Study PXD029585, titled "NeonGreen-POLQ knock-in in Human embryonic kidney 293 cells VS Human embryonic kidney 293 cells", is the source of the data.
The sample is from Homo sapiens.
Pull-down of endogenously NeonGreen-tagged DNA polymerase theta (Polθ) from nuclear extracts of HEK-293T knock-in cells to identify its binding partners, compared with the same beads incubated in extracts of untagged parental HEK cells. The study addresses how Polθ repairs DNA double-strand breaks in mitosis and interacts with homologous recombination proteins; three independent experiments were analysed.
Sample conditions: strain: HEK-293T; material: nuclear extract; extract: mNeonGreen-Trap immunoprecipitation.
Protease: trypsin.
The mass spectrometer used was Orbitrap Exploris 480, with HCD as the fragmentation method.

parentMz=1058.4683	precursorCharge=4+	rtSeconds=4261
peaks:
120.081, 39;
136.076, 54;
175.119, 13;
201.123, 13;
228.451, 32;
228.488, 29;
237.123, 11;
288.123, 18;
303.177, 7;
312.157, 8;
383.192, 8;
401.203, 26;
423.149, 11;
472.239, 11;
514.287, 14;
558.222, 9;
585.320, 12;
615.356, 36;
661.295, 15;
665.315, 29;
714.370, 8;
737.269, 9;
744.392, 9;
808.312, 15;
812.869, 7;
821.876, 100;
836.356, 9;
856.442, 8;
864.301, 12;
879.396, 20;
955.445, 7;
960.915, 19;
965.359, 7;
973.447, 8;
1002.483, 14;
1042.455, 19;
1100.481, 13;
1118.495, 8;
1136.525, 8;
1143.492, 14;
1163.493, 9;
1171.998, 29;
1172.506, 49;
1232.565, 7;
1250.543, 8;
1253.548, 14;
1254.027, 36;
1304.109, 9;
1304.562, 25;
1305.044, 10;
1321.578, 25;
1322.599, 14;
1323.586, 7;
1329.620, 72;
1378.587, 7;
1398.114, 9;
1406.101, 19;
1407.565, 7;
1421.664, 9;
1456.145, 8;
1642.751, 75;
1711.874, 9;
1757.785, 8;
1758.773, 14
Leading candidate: LSEALAEDGSYNAVGFTYGSDYYDPSEPTEEEEPSKQR (99%)
Modifications: none | Elemental formula: C183H264N44O72 | Calculated monoisotopic mass: 4229.8349 Da | Precursor error: +2.2 ppm | Explained intensity: 72% | Backbone bonds with an ion: 24 of 37 | Taxon: Homo sapiens | Precursor neutral mass: 4229.844 Da | Residues the ladder does not order: L1-S2, E3-A4, D8-S10, G15-T17, S20-D21, P25-E27, T29-E30, P34-K36
Annotated peaks:
* 175.119 = y1
* 303.177 = y2
* 615.356 = y5
* 744.392 = y6
* 1002.483 = y8
* 1232.565 = y10
* 1329.620 = y11
* 665.315 = y11++
* 1642.751 = y14
* 821.876 = y14++
* 1757.785 = y15
* 879.396 = y15++
* 960.915 = y16++
* 1042.455 = y17++
* 1143.492 = y19++
* 1171.998 = y20++
* 1253.548 = y21++
* 1406.101 = y24++
* 201.123 = b2
* 401.203 = b4
* 514.287 = b5
* 585.320 = b6
* 714.370 = b7
* 973.447 = b10
* 1136.525 = b11
* 1250.543 = b12
* 1321.578 = b13
* 812.869 = y14-H2O++
* 1163.493 = y20-NH3++
* 312.157 = b3-H2O
* 383.192 = b4-H2O
* 955.445 = b10-H2O
* 1118.495 = b11-H2O
* 1304.562 = b13-NH3
* 423.149 = int. DGSY
* 120.081 = F immonium
* 136.076 = Y immonium
* 1172.506 = y20++ iso1